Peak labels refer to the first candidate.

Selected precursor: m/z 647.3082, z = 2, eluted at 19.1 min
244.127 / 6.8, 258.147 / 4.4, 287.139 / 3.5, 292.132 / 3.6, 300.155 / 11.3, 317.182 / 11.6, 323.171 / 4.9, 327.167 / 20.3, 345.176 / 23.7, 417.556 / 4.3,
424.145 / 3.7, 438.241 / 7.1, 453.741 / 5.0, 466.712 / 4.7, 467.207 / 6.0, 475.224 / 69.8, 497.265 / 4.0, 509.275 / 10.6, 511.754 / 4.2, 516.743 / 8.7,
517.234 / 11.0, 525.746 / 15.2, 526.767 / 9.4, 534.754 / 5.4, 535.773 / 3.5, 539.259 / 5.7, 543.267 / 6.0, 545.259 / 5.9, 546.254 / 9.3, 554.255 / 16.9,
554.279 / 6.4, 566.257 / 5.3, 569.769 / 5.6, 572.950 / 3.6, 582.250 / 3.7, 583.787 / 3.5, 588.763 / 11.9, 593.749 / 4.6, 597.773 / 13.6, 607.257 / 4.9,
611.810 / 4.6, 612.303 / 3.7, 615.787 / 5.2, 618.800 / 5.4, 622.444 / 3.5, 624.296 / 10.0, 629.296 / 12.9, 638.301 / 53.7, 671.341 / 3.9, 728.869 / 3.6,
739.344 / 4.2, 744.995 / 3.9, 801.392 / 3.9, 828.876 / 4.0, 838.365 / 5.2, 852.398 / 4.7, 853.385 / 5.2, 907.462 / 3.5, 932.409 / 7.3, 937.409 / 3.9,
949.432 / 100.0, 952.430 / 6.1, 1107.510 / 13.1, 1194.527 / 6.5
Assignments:
y3: 438.241
y4: 509.275
y5: 624.296
y7: 852.398
y8: 949.432
y8(2+): 475.224
y9(2+): 525.746
y10: 1107.510
y10(2+): 554.255
y11: 1194.527
y11(2+): 597.773
b3: 244.127
b4: 345.176
y2-17: 258.147
y8-17: 932.409
y8-17(2+): 466.712
y9-18(2+): 516.743
y9-17(2+): 517.234
y10-18(2+): 545.259
y11-18(2+): 588.763
b4-18: 327.167
b9-18: 838.365
a4: 317.182
p-18(2+): 638.301
Assignment: VSGTPNNDAYQK
Estimated probability: 0.99
PTMs: none
Elemental formula: C54H84N16O21
Intensity explained: 68%
Order not fixed by the main ion series: Y10-K12

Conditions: The sample was obtained from Phocaeicola dorei CL02T00C15. The study asks how Bacteroides species change Clostridioides difficile toxin expression in mixed biofilms. Proteomics compares Phocaeicola (Bacteroides) dorei biofilms grown alone with biofilms co-cultured with C. difficile, three biological replicates each. Sample details: strain: CL02T00C15; medium: SAB+ broth. The proteins were cleaved with trypsin. These spectra were measured on timsTOF Pro.